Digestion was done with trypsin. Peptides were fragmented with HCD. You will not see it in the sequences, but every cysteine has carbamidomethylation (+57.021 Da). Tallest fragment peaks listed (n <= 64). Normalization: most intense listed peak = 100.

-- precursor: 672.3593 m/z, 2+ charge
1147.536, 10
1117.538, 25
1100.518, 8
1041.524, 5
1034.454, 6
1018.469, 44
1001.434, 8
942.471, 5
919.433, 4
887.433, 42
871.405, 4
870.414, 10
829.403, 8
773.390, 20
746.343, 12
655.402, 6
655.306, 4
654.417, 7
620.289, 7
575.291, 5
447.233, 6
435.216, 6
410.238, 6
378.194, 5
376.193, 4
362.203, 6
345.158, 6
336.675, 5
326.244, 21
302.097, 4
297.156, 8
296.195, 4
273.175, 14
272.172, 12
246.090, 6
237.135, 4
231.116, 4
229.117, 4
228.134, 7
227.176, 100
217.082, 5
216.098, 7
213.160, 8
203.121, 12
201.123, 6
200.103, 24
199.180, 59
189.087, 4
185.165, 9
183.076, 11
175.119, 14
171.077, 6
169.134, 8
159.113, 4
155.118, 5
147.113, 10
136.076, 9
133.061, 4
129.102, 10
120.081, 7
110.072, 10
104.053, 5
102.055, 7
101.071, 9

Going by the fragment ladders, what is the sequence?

Precursor neutral mass is 1342.704 Da (m/z 672.3593, charge state 2+).

From a start of water plus a proton (19.018), the y ions read from the C-terminal end:
y1 175.119: +156.101 = R
y3 376.193: +201.074 = possibly N + S (order not shown)
y4 447.233: +71.040 = A
y5 575.291: +128.058 = Q
y7 773.390: +198.099 = possibly P + T (order not shown)
y8 887.433: +114.043 = N
y9 1018.469: +131.036 = M
y10 1117.538: +99.069 = V
Spacing between the final y ion and MH+: 226.17 = a mass that would fit L/I + L/I

The b ladder begins at 1.007 (a proton) and is read from the N-terminus:
b2 227.176: +226.169 = a mass that would fit L/I + L/I
b3 326.244: +99.068 = V

Result: (226.169 Da)VMN(198.099 Da)QA(201.074 Da)R, incomplete where a mass is shown.

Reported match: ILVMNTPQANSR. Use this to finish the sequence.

IL weighs 226.168, for the gap of 226.169.
TP weighs 198.100, for the gap of 198.099.
NS weighs 201.075, for the gap of 201.074.
The peptide's calculated mass is 1342.703 Da.

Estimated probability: 99%
Matched peaks: 175.12 is y1+ +R, 376.19 is y3+ +NS, 447.23 is y4+ +A, 575.29 is y5+ +Q, 336.68 is y6++ +P, 773.39 is y7+ +T, 887.43 is y8+ +N, 1018.47 is y9+ +M, 1117.54 is y10+ +V, 227.18 is b2+ +IL, 326.24 is b3+ +V, 378.19 is y7-H2O++, 870.41 is y8-NH3+, 435.22 is y8-H2O++, 1100.52 is y10-NH3+, 199.18 is a2+, 185.17 is int LV-CO, 200.10 is int QA, 203.12 is int VM-CO, 213.16 is int LV, 216.10 is int NT, 231.12 is int VM, 246.09 is int MN, 297.16 is int PQA, 345.16 is int VMN, 101.07 is imm(Q), 104.05 is imm(M)